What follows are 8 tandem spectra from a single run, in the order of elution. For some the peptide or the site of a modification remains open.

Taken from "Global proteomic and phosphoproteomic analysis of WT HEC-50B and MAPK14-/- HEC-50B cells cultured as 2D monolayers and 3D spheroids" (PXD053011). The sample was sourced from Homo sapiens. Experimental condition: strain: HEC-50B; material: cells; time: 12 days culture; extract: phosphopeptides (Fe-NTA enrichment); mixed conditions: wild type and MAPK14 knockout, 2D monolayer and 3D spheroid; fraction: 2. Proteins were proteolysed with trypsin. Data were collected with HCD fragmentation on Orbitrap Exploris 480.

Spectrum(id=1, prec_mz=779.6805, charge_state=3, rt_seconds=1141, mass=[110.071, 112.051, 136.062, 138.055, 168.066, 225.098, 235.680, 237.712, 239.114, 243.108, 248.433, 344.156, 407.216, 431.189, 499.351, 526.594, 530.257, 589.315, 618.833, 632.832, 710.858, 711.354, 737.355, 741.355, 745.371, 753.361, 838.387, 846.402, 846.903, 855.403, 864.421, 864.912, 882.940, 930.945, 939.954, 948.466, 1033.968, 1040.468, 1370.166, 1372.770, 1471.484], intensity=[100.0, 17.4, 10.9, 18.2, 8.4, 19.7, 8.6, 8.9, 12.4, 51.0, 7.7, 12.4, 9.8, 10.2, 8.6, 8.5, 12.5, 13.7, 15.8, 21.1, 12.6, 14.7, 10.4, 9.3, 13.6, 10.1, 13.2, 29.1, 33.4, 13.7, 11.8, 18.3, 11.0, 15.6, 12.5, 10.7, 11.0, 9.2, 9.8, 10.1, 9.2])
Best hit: [TMTpro]-RAQTTNSNSSS[Phospho]SSDVSTHS (low, 55%); else [TMTpro]-RAQTTNSNSS[Phospho]SSSDVSTHS (very low, 20%); else [TMTpro]-RAQTTNSNSSSS[Phospho]SDVSTHS (very low, 5%); else [TMTpro]-RAQTTNSNSSSSS[Phospho]DVSTHS (very low, 5%)
From protein: CLIP-associating protein 1 (CLASP1, Q7Z460)
Location: 1520-1538
Protein's organism: Homo sapiens
Measured neutral mass: 2336.020 Da
Peak labels, assuming the first: imm(H) = 110.07, y2 = 243.11, b9 2+ = 632.83, y2-H2O = 225.10, b11-H3PO4 2+ isotope = 711.35, b8 2+ = 589.32, b14-H3PO4 2+ = 855.40, b11-H3PO4 2+ = 710.86, y5 = 530.26, y3 = 344.16, internal-TH = 239.11, y4 = 431.19

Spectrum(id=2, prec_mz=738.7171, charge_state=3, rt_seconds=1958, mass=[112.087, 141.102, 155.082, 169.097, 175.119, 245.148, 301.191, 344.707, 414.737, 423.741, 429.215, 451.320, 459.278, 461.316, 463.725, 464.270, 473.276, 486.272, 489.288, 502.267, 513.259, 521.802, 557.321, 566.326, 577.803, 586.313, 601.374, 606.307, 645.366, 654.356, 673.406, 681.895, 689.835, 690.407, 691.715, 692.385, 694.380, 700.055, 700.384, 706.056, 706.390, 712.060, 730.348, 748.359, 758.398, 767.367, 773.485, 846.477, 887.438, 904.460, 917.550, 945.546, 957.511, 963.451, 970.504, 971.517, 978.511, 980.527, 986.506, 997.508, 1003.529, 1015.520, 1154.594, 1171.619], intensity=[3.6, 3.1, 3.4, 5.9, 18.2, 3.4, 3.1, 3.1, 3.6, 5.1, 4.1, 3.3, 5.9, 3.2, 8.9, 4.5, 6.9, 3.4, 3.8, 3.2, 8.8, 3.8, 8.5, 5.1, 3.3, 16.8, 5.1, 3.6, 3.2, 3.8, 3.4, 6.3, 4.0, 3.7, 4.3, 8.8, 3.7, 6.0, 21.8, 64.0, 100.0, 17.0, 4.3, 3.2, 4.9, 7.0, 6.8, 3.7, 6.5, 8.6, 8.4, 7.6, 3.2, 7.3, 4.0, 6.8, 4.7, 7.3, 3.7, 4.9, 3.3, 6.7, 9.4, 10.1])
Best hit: [TMTpro]-RAS[Phospho]SASVPAVGASAEGTRR (high, 95%)
Chemical formula: C81[13C]7H154N29[15N]2O33P
Calculated monoisotopic mass: 2213.1238 Da
Intensity explained: 66%
From protein: Pantothenate kinase 2, mitochondrial (PANK2, Q9BZ23)
Location: 166-184
Protein's organism: Homo sapiens
Measured neutral mass: 2213.129 Da
Peak labels: precursor-H3PO4 3+ isotope = 706.39, precursor-H3PO4 3+ = 706.06, y1 = 175.12, y12 2+ = 586.31, y12 = 1171.62, y12-NH3 = 1154.59, b6-H2O 2+ = 463.73, b7-H2O 2+ = 513.26, y9 = 904.46, b9-H3PO4 2+ = 557.32, b7-H3PO4 = 945.55, b7-H3PO4 2+ = 473.28, b18-H3PO4 2+ = 971.52, y9-NH3 = 887.44, internal-PA = 169.10, b6-H3PO4 2+ = 423.74, b3-H3PO4 = 601.37, y16 2+ = 758.40, b5 2+ = 429.22, y4 = 489.29, b8-H3PO4 2+ = 521.80, b6-H3PO4 = 846.48, y10-NH3 = 986.51, b9 2+ = 606.31, imm(R-NH3) = 112.09, y4 2+ = 245.15, y10 = 1003.53, y12-NH3 2+ = 577.80, b1 = 461.32, y10 2+ = 502.27, b3-H3PO4 2+ = 301.19, internal-PA-CO = 141.10, b4-H3PO4 2+ = 344.71

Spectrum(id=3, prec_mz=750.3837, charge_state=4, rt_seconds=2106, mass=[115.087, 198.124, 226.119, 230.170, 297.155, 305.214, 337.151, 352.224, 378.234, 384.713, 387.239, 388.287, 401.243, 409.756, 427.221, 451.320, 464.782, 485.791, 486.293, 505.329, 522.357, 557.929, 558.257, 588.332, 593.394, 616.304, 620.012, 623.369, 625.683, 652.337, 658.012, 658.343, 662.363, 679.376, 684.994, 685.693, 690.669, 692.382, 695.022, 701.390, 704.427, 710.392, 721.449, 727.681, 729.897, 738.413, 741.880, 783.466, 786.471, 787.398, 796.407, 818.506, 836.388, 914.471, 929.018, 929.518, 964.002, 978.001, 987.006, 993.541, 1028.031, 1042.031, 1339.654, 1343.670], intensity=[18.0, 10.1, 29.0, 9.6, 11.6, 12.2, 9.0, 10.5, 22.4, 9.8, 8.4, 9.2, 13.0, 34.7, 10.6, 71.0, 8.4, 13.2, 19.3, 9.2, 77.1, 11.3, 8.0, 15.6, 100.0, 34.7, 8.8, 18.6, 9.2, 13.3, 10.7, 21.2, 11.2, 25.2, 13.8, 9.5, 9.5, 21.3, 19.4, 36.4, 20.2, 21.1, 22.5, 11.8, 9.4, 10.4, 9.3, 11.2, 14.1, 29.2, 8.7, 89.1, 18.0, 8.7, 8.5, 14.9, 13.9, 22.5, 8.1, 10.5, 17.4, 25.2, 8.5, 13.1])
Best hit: [TMTpro]-RRS[Phospho]S[Phospho]PSARPPDVPGQQPQAAK[TMTpro] (low, 45%); else [TMTpro]-RRSS[Phospho]PS[Phospho]ARPPDVPGQQPQAAK[TMTpro] (very low, 35%); else [TMTpro]-RRS[Phospho]SPS[Phospho]ARPPDVPGQQPQAAK[TMTpro] (very low, 10%)
From protein: E3 ubiquitin-protein ligase ZFP91 (ZFP91, Q96JP5)
Location: 80-100
Protein's organism: Homo sapiens
Measured neutral mass: 2997.506 Da
Peak labels, assuming the first: y3 = 593.39, y5 = 818.51, y2 = 522.36, y1 = 451.32, y5 2+ = 409.76, b11-H3PO4 2+ = 787.40, internal-QP = 226.12, b16-H3PO4 2+ = 1042.03, b15-H3PO4 2+ = 978.00, y4 = 721.45, y4-NH3 = 704.43, b11 2+ = 836.39, b15 3+ = 684.99, y5-NH3 2+ = 401.24, tag ion = 305.21, b16 3+ = 727.68, internal-PQA = 297.16, b11 3+ = 557.93, b4-H3PO4 2+ = 427.22, internal-QP-CO = 198.12, y2-NH3 = 505.33

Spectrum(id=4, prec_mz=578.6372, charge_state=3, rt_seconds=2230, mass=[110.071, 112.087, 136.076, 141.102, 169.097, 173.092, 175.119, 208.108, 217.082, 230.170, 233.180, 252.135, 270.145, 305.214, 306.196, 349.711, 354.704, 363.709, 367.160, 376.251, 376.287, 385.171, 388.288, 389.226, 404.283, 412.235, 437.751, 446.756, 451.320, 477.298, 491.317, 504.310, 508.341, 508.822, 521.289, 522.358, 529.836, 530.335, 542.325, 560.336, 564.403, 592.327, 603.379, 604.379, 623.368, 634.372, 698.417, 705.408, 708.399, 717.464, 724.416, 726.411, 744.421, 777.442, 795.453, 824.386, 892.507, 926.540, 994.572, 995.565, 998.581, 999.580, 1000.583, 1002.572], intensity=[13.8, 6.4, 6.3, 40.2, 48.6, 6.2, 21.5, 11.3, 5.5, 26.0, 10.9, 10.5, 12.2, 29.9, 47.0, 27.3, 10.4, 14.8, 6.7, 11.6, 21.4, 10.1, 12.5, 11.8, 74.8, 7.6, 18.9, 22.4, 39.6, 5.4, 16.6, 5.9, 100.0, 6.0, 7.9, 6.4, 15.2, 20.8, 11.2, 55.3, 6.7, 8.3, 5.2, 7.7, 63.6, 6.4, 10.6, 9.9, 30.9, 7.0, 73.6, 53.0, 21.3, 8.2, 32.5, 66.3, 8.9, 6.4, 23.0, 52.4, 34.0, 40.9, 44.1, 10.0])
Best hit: [TMTpro]-VSS[Phospho]PSPATDGK[TMTpro] (high, 95%)
Chemical formula: C59[13C]14H123N14[15N]4O27P
Calculated monoisotopic mass: 1732.8894 Da
Intensity explained: 54%
From protein: PHD finger protein 20-like protein 1 (PHF20L1, A8MW92)
Location: 431-441
Protein's organism: Homo sapiens
Measured neutral mass: 1732.890 Da
Peak labels: y2 = 508.34, b1 = 404.28, y4 = 724.42, b5-H2O = 824.39, y3 = 623.37, b3-H3PO4 = 560.34, internal-PA = 169.10, internal-PA-CO = 141.10, y1 = 451.32, y5 = 795.45, tag ion = 305.21, y6 2+ = 446.76, a1 = 376.29, b5-H3PO4 = 744.42, y6-H2O 2+ = 437.75, b2 = 491.32, internal-PAT = 270.15, y5-H2O 2+ = 389.23, internal-PAT-H2O = 252.14, internal-PATD = 385.17, y6 = 892.51, y5-H2O = 777.44, internal-AT = 173.09, internal-TD = 217.08

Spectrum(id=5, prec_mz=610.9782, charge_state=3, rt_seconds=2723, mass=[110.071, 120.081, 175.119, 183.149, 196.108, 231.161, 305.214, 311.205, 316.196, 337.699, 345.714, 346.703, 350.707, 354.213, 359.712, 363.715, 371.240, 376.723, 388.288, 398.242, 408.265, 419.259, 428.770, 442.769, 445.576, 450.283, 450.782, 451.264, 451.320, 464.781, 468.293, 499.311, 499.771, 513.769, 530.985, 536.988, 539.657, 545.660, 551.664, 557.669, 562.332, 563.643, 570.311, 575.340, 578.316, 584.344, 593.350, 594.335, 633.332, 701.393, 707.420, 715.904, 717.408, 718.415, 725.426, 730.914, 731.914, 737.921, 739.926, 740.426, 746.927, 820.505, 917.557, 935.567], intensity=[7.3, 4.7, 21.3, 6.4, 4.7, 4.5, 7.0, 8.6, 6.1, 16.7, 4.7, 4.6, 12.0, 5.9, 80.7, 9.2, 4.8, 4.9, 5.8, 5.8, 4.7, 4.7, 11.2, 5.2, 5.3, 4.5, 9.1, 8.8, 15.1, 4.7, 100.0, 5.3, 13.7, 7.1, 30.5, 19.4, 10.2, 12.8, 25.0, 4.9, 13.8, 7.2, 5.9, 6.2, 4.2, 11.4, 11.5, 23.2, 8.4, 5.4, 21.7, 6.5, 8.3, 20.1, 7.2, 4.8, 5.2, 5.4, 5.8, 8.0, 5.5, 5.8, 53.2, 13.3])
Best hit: [TMTpro]-RSTS[Phospho]PIIGS[Phospho]PPVR (moderate, 70%); else [TMTpro]-RS[Phospho]TSPIIGS[Phospho]PPVR (very low, 15%); else [TMTpro]-RST[Phospho]SPIIGS[Phospho]PPVR (very low, 15%)
From protein: Protein PAT1 homolog 1 (PATL1, Q86TB9)
Location: 176-188
Protein's organism: Homo sapiens
Measured neutral mass: 1829.913 Da
Peak labels, assuming the first: y4 = 468.29, b4-H3PO4 2+ = 359.71, y9-H3PO4 = 917.56, y6-H3PO4 = 594.34, y7-H3PO4 = 707.42, y1 = 175.12, b4-H3PO4 = 718.42, y4-NH3 = 451.26, b9-H3PO4 2+ = 633.33, b6 2+ = 513.77, tag ion = 305.21, b3-H2O 2+ = 316.20, y3-NH3 = 354.21, b7 2+ = 570.31, y8-H3PO4 = 820.51, y3 = 371.24, b6-H3PO4 2+ = 464.78, b1 2+ = 231.16, y4-H2O = 450.28, precursor-H3PO4 3+ = 578.32

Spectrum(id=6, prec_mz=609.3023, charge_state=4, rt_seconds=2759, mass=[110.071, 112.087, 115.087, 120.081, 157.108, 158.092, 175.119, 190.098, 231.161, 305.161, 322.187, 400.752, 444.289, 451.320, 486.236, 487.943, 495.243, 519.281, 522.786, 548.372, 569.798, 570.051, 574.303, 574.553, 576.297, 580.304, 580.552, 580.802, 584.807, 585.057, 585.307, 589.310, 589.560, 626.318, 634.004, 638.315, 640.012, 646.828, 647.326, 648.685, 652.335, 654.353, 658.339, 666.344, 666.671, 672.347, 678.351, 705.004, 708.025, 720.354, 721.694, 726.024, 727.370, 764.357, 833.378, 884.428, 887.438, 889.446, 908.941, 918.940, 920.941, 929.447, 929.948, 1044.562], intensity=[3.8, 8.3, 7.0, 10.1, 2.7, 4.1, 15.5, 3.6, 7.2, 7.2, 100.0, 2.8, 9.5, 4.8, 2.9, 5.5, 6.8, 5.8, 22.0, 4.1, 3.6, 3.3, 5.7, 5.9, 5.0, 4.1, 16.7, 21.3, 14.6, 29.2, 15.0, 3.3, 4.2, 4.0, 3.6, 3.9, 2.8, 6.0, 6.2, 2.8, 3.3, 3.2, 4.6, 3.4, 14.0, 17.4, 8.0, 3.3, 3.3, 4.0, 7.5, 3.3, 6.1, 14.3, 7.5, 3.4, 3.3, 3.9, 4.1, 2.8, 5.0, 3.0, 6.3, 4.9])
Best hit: [TMTpro]-RPLEEDFRRS[Phospho]PTEDFR (very high, 98%)
Chemical formula: C96[13C]7H162N29[15N]2O35P
Calculated monoisotopic mass: 2433.1763 Da
Intensity explained: 54%
From protein: RNA-binding protein 12B (RBM12B, Q8IXT5)
Location: 629-644
Protein's organism: Homo sapiens
Measured neutral mass: 2433.180 Da
Peak labels: y2 = 322.19, precursor-H3PO4 4+ isotope = 585.06, b6 2+ = 522.79, y1 = 175.12, precursor-H3PO4 4+ 2nd isotope = 585.31, precursor-H3PO4 4+ = 584.81, y6 = 764.36, imm(F) = 120.08, imm(R-NH3) = 112.09, y7-H3PO4 = 833.38, b1 2+ = 231.16, y2-NH3 = 305.16, y8-H3PO4 2+ = 495.24, y10-H3PO4 2+ isotope = 647.33, y10-H3PO4 2+ = 646.83, b6 = 1044.56, y1-NH3 = 158.09, b14 3+ = 705.00, b4 2+ = 400.75, y1-H2O = 157.11

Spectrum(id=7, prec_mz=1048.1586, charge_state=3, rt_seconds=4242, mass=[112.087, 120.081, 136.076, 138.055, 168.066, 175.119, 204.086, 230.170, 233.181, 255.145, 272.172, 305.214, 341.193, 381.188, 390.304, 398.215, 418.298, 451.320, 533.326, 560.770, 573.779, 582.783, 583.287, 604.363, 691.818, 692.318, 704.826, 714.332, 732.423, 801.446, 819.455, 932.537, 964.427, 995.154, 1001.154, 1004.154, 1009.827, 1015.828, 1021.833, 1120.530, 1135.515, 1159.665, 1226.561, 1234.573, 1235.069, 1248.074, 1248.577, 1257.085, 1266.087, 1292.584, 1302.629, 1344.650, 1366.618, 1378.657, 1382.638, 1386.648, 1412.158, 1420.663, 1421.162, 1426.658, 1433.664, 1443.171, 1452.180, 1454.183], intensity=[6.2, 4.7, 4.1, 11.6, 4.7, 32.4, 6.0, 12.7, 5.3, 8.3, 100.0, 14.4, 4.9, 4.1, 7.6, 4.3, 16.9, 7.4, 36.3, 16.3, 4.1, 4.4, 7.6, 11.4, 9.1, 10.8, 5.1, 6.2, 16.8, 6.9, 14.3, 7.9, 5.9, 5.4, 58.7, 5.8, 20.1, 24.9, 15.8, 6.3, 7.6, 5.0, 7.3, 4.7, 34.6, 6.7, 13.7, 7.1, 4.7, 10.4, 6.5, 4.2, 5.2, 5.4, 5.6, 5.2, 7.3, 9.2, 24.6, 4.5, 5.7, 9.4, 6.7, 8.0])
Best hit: [TMTpro]-LDAQSLNLSQEDFDRYMSGQTS[Phospho]PR (high, 95%)
Chemical formula: C123[13C]7H206N35[15N]2O49PS
Calculated monoisotopic mass: 3141.4399 Da
Intensity explained: 40%
From protein: Rab5 GDP/GTP exchange factor (RABGEF1, Q9UJ41)
Location: 369-392
Protein's organism: Homo sapiens
Measured neutral mass: 3141.454 Da
Peak labels: y2 = 272.17, b2 = 533.33, y1 = 175.12, b1 = 418.30, b4 = 732.42, tag ion = 305.21, b5 = 819.46, b3 = 604.36, y2-NH3 = 255.15, b6 = 932.54, a1 = 390.30, b5-H2O = 801.45, imm(R-NH3) = 112.09, b8 = 1159.67, y3-H3PO4 = 341.19, imm(F) = 120.08, y12-H3PO4 = 1426.66, y10-H3PO4 2+ = 582.78, imm(Y) = 136.08

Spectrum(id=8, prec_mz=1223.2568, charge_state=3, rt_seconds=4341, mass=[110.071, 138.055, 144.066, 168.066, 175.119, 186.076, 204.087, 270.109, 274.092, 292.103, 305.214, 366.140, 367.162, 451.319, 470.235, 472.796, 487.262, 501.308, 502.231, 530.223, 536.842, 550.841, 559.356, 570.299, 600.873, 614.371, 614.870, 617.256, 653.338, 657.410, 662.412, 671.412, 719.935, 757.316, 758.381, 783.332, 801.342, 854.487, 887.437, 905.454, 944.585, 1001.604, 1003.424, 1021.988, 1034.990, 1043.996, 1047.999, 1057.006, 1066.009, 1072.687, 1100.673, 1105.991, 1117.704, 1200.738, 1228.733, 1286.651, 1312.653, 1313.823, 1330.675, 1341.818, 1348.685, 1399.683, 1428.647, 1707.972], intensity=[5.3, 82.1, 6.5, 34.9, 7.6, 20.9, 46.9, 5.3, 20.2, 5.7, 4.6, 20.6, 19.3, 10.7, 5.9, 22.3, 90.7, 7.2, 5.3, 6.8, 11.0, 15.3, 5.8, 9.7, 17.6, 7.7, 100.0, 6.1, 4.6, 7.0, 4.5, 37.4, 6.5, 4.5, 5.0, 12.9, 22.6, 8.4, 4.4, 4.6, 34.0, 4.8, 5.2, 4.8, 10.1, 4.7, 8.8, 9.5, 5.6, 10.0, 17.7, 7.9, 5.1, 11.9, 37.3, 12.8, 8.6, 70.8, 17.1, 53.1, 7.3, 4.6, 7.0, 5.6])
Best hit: [TMTpro]-RVVLGDGVQLPPGDYSTT[Phospho]PGGTLFSTT[Phospho]PGGTR (low, 45%); else [TMTpro]-RVVLGDGVQLPPGDYS[Phospho]TTPGGTLFSTT[Phospho]PGGTR (very low, 20%); else [TMTpro]-RVVLGDGVQLPPGDY[Phospho]STTPGGTLFSTT[Phospho]PGGTR (very low, 10%); else [TMTpro]-RVVLGDGVQLPPGDYST[Phospho]TPGGTLFSTT[Phospho]PGGTR (very low, 10%)
From protein: Eukaryotic translation initiation factor 4E-binding protein 1 (EIF4EBP1, Q13541)
Location: 20-51
Protein's organism: Homo sapiens
Measured neutral mass: 3666.749 Da
Peak labels, assuming the first: b9 2+ = 614.87, y5 = 487.26, a10 = 1313.82, b10 = 1341.82, b10 2+ = 671.41, b9 = 1228.73, b6 = 944.59, b6 2+ = 472.80, internal-PPGD = 367.16, b8 = 1100.67, y14-H3PO4 = 1330.68, b8 2+ = 550.84, a9 = 1200.74, a8 = 1072.69, y6-H3PO4 = 570.30, b14 2+ = 854.49, y1 = 175.12, b7 2+ = 501.31, y14 = 1428.65, internal-PPGDY = 530.22, b11 2+ = 719.94, internal-PPGDYS = 617.26, y5-NH3 = 470.24, b14 = 1707.97, internal-PGD = 270.11, y9 = 1003.42, y8-H3PO4 = 758.38, b7 = 1001.60, tag ion = 305.21, y9-H3PO4 = 905.45, b10-H2O 2+ = 662.41